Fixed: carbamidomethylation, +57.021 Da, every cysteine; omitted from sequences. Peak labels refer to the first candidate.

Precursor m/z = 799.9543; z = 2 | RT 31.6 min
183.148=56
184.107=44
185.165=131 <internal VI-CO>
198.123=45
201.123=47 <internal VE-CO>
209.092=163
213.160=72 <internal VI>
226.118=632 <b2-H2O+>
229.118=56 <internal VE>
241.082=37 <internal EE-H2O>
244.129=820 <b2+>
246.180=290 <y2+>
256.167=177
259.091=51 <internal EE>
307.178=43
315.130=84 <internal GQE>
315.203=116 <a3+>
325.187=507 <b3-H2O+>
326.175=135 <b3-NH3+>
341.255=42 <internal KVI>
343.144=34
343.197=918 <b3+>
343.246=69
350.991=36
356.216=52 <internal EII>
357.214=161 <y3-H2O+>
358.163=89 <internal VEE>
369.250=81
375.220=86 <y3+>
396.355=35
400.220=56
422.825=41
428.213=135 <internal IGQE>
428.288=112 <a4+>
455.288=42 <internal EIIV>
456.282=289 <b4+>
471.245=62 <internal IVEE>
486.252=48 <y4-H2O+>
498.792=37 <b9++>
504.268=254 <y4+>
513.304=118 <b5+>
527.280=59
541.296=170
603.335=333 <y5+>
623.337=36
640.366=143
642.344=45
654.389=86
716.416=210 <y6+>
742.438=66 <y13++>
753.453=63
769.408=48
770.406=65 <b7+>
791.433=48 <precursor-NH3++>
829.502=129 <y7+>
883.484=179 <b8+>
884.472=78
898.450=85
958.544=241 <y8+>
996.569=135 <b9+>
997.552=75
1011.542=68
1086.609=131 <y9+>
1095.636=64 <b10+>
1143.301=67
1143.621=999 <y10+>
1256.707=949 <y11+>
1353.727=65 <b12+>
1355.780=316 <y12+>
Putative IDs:
1. DKVIGQEIIVEEVK | 99%
Formula: C71H123N17O24
Explained intensity: 83%
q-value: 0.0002
Observed mass: 1597.894 Da

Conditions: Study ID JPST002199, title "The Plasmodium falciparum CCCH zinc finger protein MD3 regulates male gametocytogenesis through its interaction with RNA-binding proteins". Conditions of this sample: organism: Plasmodium falciparum. Digest: trypsin. The data were collected using HCD fragmentation.